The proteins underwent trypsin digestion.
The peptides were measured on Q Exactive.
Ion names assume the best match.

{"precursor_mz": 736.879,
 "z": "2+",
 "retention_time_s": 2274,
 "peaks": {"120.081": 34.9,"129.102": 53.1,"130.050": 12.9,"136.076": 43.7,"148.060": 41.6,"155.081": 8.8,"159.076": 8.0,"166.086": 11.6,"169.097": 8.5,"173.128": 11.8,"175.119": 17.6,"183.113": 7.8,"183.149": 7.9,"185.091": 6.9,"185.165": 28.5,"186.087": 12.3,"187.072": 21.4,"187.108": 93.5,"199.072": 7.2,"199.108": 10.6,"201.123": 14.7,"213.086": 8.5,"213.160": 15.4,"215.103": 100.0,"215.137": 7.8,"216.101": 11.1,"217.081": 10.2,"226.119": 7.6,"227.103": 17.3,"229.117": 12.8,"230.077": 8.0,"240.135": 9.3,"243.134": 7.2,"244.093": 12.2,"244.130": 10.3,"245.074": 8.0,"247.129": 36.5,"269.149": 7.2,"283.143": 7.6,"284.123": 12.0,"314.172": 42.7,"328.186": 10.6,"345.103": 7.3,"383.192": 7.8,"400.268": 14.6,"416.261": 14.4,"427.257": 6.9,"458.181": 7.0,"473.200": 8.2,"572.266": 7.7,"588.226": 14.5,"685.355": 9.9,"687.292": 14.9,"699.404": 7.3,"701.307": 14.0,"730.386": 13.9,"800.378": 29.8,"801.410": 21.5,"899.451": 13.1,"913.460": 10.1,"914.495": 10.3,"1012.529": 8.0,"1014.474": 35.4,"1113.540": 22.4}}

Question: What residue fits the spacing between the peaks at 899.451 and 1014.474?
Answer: The separation is 115.023, consistent with aspartate (D) at residue mass 115.027.

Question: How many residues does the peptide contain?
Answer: 13 residues.

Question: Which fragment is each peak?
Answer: 148.060 [y1+], 247.129 [y2+], 215.103 [b2+], 314.172 [b3+], 427.257 [b4+], 899.451 [b8+], 1014.474 [b9+], 1113.540 [b10+], 130.050 [y1-H2O+], 229.117 [y2-H2O+], 913.460 [y8-H2O+], 187.108 [a2+], 328.186 [int VID], 345.103 [int DND], 473.200 [int DNDK]

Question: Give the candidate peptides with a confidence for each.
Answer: DVVIDNDKDVLVE
Reliability: 0.99
Not ruled out: none found

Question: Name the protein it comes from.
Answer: Protein disulfide-isomerase (Q00002, Alternaria alternata), residues 248 to 260; number of other genes with the same peptide: 2.

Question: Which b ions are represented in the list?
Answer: b2, b3, b4, b8, b9 and b10.

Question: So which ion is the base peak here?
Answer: m/z 215.103: b2+, the first 2 residues (DV), charge 1+.